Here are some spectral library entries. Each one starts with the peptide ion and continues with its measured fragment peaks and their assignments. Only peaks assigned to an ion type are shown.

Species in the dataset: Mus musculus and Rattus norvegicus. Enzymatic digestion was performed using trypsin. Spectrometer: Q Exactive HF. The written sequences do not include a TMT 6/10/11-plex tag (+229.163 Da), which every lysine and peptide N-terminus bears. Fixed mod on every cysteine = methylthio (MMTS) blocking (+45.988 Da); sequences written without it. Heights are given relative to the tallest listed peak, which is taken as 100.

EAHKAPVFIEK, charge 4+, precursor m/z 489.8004
110.07 | 33 H immonium
120.08 | 24 F immonium
230.17 | 100 intact tag
284.16 | 16 b_3^2
308.86 | 16 b_4^3
331.22 | 8 a_1
332.54 | 29 b_5^3
359.21 | 28 b_1
364.89 | 9 b_6^3
376.27 | 30 y_1
397.91 | 17 b_7^3
402.25 | 9 a_2
430.25 | 32 b_2
462.78 | 26 b_4^2
487.31 | 10 y_2-H2O
498.30 | 36 b_5^2
505.32 | 58 y_2
546.83 | 7 b_6^2
567.31 | 5 b_3
596.36 | 23 b_7^2
618.40 | 23 y_3
669.90 | 11 b_8^2
765.47 | 13 y_4
Match confidence: 0.99

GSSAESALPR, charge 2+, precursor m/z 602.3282
112.09 | 7 R-NH3 immonium
158.09 | 10 y_1-NH3
175.12 | 42 y_1
230.17 | 100 intact tag
255.14 | 37 y_2-NH3
272.17 | 10 y_2
461.25 | 12 b_3
532.29 | 12 b_4
593.32 | 11 prec-H2O^2
633.33 | 11 a_5
661.33 | 35 b_5
748.36 | 12 b_6
819.39 | 9 b_7
932.48 | 24 b_8
Match confidence: 0.99